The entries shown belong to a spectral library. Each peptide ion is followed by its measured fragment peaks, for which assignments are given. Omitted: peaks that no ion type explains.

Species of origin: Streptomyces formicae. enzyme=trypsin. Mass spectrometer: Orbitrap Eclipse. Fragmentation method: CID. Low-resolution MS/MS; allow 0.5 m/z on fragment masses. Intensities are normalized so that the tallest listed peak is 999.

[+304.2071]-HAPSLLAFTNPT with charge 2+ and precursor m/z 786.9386
331.1:42 y3+
442.3:29 b1+
497.8:220 b7++
513.4:76 b2+
571.3:228 b8++
579.2:46 y5+
613.0:454 b9-H2O++
621.9:190 b9++
633.3:29 y6-NH3+
650.3:50 y6+
669.5:33 a4+
669.9:881 b10-H2O++
678.9:999 b10++
697.4:26 b4+
727.4:118 b11++
763.5:35 y7+
810.5:47 b5+
923.6:159 b6+
994.7:218 b7+
1060.6:55 y10+
1141.7:242 b8+
1224.7:46 b9-H2O+
1242.7:170 b9+
1356.8:329 b10+
1357.8:44 b10+ 13C
Reliability: confident

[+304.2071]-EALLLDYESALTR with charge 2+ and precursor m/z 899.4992
434.2:202 b1+
478.2:134 y8++
505.3:224 b2+
547.3:190 y5+
618.4:270 b3+
731.5:244 b4+
839.4:999 y7+
844.7:490 b5+
890.5:218 precursor-H2O++
954.5:152 y8+
959.6:944 b6+
960.5:310 b6+ 13C
1067.6:289 y9+
1180.7:350 y10+
1251.6:209 b8+
1293.7:250 y11+
1320.8:252 b9-H2O+
1364.7:421 y12+
1623.8:146 b12+
Reliability: confident

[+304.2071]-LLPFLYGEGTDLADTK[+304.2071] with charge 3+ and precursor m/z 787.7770
418.4:69 b1+
451.3:776 y1+
452.3:111 y1+ 13C
531.4:406 b2+
532.5:110 b2+ 13C
552.4:482 y2+
553.4:154 y2+ 13C
649.4:345 y3-H2O+
655.8:64 y10++
667.4:999 y3+
668.4:272 y3+ 13C
698.4:163 b10++
737.4:61 y11++
738.4:633 y4+
739.5:210 y4+ 13C
746.9:216 b11-H2O++
775.6:130 b4+
812.8:468 b12++
838.9:122 b13-H2O++
848.4:892 b13++
888.5:294 b5+
889.6:190 b5+ 13C
956.0:557 b15++
966.5:96 y6+
1051.6:320 b6+
1237.6:96 b8+
1238.7:84 b8+ 13C
Reliability: confident